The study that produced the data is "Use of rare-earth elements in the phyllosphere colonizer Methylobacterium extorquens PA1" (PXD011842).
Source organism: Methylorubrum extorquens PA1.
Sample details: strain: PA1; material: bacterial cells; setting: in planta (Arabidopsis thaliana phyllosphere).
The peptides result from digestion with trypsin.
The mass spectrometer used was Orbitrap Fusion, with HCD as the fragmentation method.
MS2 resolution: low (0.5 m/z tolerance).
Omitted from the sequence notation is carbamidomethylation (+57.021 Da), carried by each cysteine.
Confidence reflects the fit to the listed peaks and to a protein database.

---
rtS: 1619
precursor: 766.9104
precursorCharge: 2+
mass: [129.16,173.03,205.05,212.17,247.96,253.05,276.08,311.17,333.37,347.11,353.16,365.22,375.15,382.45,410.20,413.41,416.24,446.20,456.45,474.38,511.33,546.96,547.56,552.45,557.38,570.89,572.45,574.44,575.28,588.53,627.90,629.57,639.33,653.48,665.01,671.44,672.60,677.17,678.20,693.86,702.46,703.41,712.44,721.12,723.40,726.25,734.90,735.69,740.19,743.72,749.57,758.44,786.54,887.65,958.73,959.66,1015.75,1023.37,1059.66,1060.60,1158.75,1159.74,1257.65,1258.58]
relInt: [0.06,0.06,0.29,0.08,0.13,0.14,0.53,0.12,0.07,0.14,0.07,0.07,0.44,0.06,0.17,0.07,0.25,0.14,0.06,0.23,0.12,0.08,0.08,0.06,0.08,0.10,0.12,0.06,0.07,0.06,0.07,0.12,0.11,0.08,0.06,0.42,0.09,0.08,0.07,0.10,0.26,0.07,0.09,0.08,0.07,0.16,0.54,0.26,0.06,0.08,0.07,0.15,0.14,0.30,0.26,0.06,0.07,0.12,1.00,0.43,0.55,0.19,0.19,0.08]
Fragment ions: 129.16 = y1-H2O, 205.05 = b2, 247.96 = y2 or a3, 276.08 = b3, 347.11 = a4, 375.15 = b4, 416.24 = y4, 446.20 = a5, 474.38 = b5, 557.38 = b6-H2O, 570.89 = y11-H2O²⁺, 572.45 = y5, 575.28 = b6, 629.57 = y12²⁺, 653.48 = y6-H2O, 665.01 = y13²⁺, 671.44 = y6, 672.60 = y6+i, 693.86 = b14²⁺ or y14²⁺, 786.54 = y7, 887.65 = y8, 958.73 = y9, 959.66 = y9+i, 1059.66 = y10, 1060.60 = y10+i, 1158.75 = y11, 1159.74 = y11+i, 1257.65 = y12, 1258.58 = y12+i
Plausible peptides:
1. M(ox)GAVVTATDVRPATK, high
Calculated mass: 1531.8028 Da
Precursor error: +2.2 ppm
Intensity explained: 63%
Bond coverage: 10 of 14